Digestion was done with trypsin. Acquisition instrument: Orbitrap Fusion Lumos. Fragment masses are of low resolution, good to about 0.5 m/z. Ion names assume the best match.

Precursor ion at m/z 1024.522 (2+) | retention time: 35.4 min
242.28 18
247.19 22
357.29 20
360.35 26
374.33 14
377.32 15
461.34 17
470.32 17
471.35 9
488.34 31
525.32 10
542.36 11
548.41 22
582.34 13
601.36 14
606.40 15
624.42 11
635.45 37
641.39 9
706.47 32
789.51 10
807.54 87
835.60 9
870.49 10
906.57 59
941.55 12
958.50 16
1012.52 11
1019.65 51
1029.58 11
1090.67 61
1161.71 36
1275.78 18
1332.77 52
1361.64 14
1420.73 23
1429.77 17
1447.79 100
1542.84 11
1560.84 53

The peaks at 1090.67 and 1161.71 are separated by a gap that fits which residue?
Peak-to-peak difference 71.04; matches alanine (A), residue mass 71.04.

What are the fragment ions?
247.19 is b(2); 357.29 is y(4)-NH3; 360.35 is b(3); 374.33 is y(4); 461.34 is y(5); 470.32 is b(4)-H2O; 488.34 is b(4); 548.41 is y(6); 601.36 is b(5); 635.45 is y(7); 706.47 is y(8); 789.51 is y(9)-H2O; 807.54 is y(9); 870.49 is b(8)-NH3; 906.57 is y(10); 941.55 is b(9)-NH3; 958.50 is b(9); 1012.52 is b(10)-NH3; 1019.65 is y(11); 1029.58 is b(10); 1090.67 is y(12); 1161.71 is y(13); 1275.78 is y(14); 1332.77 is y(15); 1429.77 is y(16)-H2O; 1447.79 is y(16); 1542.84 is y(17)-H2O; 1560.84 is y(17)

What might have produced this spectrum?
- MDLQIDGNAALVTASSSGLGK - 0.99

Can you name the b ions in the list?
b2, b3, b4, b5, b9 and b10.

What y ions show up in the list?
y4, y5, y6, y7, y8, y9, y10, y11, y12, y13, y14, y15, y16 and y17.

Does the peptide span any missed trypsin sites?
None.